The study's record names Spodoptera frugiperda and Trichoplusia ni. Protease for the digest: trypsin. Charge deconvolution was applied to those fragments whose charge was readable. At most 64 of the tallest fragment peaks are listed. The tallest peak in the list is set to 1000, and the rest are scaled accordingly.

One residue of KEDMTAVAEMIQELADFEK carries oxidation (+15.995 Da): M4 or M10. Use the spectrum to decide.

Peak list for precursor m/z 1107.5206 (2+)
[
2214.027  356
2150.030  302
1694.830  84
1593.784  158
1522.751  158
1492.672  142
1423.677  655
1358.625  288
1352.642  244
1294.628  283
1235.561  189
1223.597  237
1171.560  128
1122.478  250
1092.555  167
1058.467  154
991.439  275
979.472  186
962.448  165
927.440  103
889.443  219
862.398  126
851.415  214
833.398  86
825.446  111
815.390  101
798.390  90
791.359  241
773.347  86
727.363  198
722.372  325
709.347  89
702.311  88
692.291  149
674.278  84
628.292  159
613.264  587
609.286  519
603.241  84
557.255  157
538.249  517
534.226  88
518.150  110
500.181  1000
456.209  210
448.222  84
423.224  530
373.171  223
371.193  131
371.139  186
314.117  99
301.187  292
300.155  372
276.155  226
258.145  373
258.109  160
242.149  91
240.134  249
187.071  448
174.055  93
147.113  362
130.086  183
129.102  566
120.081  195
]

b9 at 991.439, y11 at 1352.642 and y12 at 1423.677: consistent with M4, not with M10. Result: site M4, KEDM[Oxidation]TAVAEMIQELADFEK.

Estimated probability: 99%
Matched peaks:
147.113	y1
276.155	y2
423.224	y3
538.249	y4
609.286	y5
722.372	y6
851.415	y7
979.472	y8
1092.555	y9
1223.597	y10
1352.642	y11
1423.677	y12
1522.751	y13
1593.784	y14
1694.830	y15
258.145	b2
373.171	b3
692.291	b6
791.359	b7
862.398	b8
991.439	b9
1122.478	b10
1235.561	b11
1492.672	b13
129.102	y1-H2O
130.086	y1-NH3
833.398	y7-H2O
962.448	y8-NH3
240.134	b2-H2O
456.209	b4-CH4SO
557.255	b5-CH4SO
603.241	b5-H2O
628.292	b6-CH4SO
674.278	b6-H2O
727.363	b7-CH4SO
773.347	b7-H2O
927.440	b9-CH4SO
1171.560	b11-CH4SO
2214.027	prec
187.071	AD internal
242.149	IQ internal
258.109	QE internal
300.155	VAE internal
371.193	IQE internal
120.081	immonium F